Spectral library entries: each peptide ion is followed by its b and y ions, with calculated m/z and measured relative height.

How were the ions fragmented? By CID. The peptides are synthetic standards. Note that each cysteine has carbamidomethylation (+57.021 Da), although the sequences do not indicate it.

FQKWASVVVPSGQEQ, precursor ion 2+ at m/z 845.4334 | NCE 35
571.8215 / 2 = b(10)^2
590.3085 / 2 = b(4)
645.2839 / 100 = y(6)
661.3456 / 5 = b(5)
744.3522 / 32 = y(7)
748.3777 / 2 = b(6)
771.8992 / 2 = y(14)^2
772.3988 / 4 = b(14)^2
942.4891 / 3 = y(9)
946.5145 / 25 = b(8)
1029.5211 / 5 = y(10)
1045.5829 / 81 = b(9)
1229.6677 / 2 = b(11)
1286.6376 / 2 = y(12)
1414.7325 / 2 = y(13)

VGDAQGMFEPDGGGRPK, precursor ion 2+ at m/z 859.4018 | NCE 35
272.1241 / 2 = b(3)
343.1612 / 3 = b(4)
400.2667 / 2 = y(3)
457.2881 / 2 = y(4)
471.2198 / 5 = b(5)
514.3096 / 3 = y(5)
528.2413 / 2 = b(6)
530.2645 / 1 = y(10)^2
571.3311 / 62 = y(6)
595.7848 / 1 = y(11)^2
624.2955 / 8 = y(12)^2
659.2817 / 6 = b(7)
686.3580 / 4 = y(7)
688.3248 / 5 = y(13)^2
723.8433 / 66 = y(14)^2
737.8226 / 2 = b(15)^2
781.3568 / 12 = y(15)^2
783.4108 / 100 = y(8)
786.3490 / 3 = b(16)^2
806.3502 / 8 = b(8)
809.8676 / 6 = y(16)^2
912.4534 / 28 = y(9)
935.3928 / 23 = b(9)
1059.5217 / 41 = y(10)
1147.4724 / 20 = b(11)
1190.5623 / 11 = y(11)
1204.4939 / 1 = b(12)
1247.5837 / 42 = y(12)
1261.5154 / 1 = b(13)
1375.6423 / 4 = y(13)
1474.6379 / 11 = b(15)

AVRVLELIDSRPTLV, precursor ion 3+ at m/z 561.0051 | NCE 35
231.1703 / 2 = y(2)
391.2502 / 11 = b(7)^2
394.2191 / 1 = y(7)^2
429.2708 / 43 = y(4)
447.7922 / 23 = b(8)^2
450.7611 / 8 = y(8)^2
505.3057 / 9 = b(9)^2
507.3031 / 3 = y(9)^2
539.3664 / 3 = b(5)
548.8217 / 3 = b(10)^2
585.3719 / 4 = y(5)
626.8723 / 100 = b(11)^2
668.4090 / 4 = b(6)
672.4039 / 10 = y(6)
675.3986 / 2 = b(12)^2
725.9225 / 12 = b(13)^2
781.4930 / 24 = b(7)
782.4645 / 84 = b(14)^2
787.4308 / 40 = y(7)
894.5771 / 1 = b(8)
900.5149 / 2 = y(8)

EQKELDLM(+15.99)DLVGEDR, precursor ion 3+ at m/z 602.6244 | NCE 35
288.1428 / 2 = y(5)^2
290.1459 / 5 = y(2)
344.6848 / 1 = y(6)^2
419.1885 / 8 = y(3)
475.7160 / 5 = y(8)^2
476.2100 / 100 = y(4)
502.2419 / 3 = b(8)^2
532.2581 / 8 = y(9)^2
559.7554 / 4 = b(9)^2
575.2784 / 68 = y(5)
589.7715 / 5 = y(10)^2
616.2974 / 9 = b(10)^2
628.3301 / 2 = b(5)
646.3135 / 2 = y(11)^2
665.8316 / 13 = b(11)^2
688.3624 / 5 = y(6)
694.3423 / 2 = b(12)^2
710.8348 / 2 = y(12)^2
743.3570 / 2 = b(6)
758.8636 / 2 = b(13)^2
774.8823 / 8 = y(13)^2
803.3893 / 13 = y(7)
816.3771 / 2 = b(14)^2
838.9116 / 9 = y(14)^2
856.4411 / 1 = b(7)
950.4247 / 2 = y(8)
1118.5034 / 1 = b(9)

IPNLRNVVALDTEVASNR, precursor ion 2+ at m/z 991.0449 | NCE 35
325.1870 / 1 = b(3)
376.1939 / 1 = y(3)
447.2310 / 3 = y(4)
546.2994 / 17 = y(5)
594.3722 / 5 = b(5)
675.3420 / 3 = y(6)
708.4152 / 3 = b(6)
718.3988 / 5 = b(13)^2
772.4130 / 1 = y(14)^2
776.3897 / 100 = y(7)
803.4516 / 2 = b(15)^2
807.4835 / 3 = b(7)
828.9550 / 8 = y(15)^2
885.9765 / 11 = y(16)^2
891.4166 / 10 = y(8)
906.5519 / 8 = b(8)
934.5029 / 4 = y(17)^2
977.5891 / 5 = b(9)
1004.5007 / 5 = y(9)
1075.5378 / 14 = y(10)
1090.6731 / 8 = b(10)
1174.6062 / 13 = y(11)
1205.7001 / 90 = b(11)
1273.6747 / 6 = y(12)
1306.7478 / 2 = b(12)
1387.7175 / 12 = y(13)
1435.7904 / 13 = b(13)
1534.8588 / 3 = b(14)
1605.8959 / 2 = b(15)
1806.9708 / 5 = b(17)

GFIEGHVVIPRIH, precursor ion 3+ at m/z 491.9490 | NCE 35
205.0972 / 10 = b(2)
213.1346 / 2 = y(3)^2
261.6610 / 9 = y(4)^2
318.1812 / 8 = b(3)
417.2714 / 3 = y(7)^2
420.2242 / 8 = b(8)^2
425.2619 / 4 = y(3)
447.2238 / 6 = b(4)
476.7662 / 11 = b(9)^2
485.8009 / 2 = y(8)^2
504.2453 / 1 = b(5)
514.3116 / 16 = y(9)^2
522.3147 / 50 = y(4)
578.8329 / 46 = y(10)^2
603.3431 / 1 = b(11)^2
635.3987 / 100 = y(5)
659.8851 / 8 = b(12)^2
708.9092 / 2 = y(12)^2
734.4672 / 7 = y(6)
740.3726 / 2 = b(7)
833.5356 / 3 = y(7)
839.4410 / 13 = b(8)
952.5251 / 2 = b(9)

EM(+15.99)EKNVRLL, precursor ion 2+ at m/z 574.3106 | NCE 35
245.1860 / 7 = y(2)
277.0853 / 7 = b(2)
324.6365 / 8 = b(5)^2
371.7503 / 23 = y(6)^2
401.2871 / 48 = y(3)
406.1279 / 5 = b(3)
436.2716 / 11 = y(7)^2
452.2213 / 27 = b(7)^2
500.3555 / 58 = y(4)
508.7633 / 47 = b(8)^2
509.7893 / 37 = y(8)^2
614.3984 / 100 = y(5)
648.2657 / 4 = b(5)
742.4934 / 36 = y(6)
747.3342 / 5 = b(6)
871.5359 / 36 = y(7)
903.4353 / 2 = b(7)